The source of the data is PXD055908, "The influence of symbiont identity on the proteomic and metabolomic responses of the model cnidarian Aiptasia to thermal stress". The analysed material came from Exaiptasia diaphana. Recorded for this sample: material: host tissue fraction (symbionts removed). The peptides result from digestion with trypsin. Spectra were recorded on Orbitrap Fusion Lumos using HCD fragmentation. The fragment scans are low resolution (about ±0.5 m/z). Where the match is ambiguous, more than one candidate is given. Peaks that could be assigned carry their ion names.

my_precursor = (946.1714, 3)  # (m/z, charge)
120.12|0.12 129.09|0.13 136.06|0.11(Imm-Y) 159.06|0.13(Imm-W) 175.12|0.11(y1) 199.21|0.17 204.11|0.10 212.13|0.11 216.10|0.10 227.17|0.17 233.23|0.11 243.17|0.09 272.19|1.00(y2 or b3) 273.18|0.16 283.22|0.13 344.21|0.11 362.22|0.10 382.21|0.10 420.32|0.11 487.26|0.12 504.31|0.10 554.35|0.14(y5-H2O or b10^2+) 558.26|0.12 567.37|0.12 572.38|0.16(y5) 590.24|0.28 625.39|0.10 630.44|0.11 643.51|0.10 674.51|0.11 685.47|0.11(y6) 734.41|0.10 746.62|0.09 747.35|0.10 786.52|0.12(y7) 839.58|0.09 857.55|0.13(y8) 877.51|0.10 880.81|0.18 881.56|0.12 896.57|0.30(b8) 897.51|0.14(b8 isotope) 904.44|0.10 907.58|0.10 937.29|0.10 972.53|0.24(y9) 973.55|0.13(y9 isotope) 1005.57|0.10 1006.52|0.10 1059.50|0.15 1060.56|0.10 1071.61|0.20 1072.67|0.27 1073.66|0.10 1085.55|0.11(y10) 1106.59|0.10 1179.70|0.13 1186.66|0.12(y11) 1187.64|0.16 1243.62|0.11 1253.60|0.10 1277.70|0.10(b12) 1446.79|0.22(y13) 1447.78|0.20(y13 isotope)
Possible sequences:
* ATVNKPVWPNAVLPYTIDATLANDPR - almost certain, 99%
PTMs: none; Formula: C129H202N34O38; Calculated monoisotopic mass: 2835.4919 Da; Precursor error: +0.2 ppm; Explained intensity: 39%; Protein match: Metalloendopeptidase (A0A913Y625); Protein positions: 53-78; Order not shown by the fragments: A1-W8, P9-V12, P14-Y15, A22-P25